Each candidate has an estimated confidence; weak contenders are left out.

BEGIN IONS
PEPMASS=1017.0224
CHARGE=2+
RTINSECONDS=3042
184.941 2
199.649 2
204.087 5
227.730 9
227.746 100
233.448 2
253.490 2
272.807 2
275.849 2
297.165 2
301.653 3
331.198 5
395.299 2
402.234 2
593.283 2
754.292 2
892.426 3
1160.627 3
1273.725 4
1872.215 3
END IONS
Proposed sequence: DSWNSGIISVMAALSVAPSK - 60%
Precursor neutral mass: 2032.030 Da
Marked peaks:
331.20	y(3)
402.23	y(4)
1160.63	y(12)
1273.73	y(13)

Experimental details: Enzyme used for proteolysis: trypsin. Precursors were fragmented using HCD.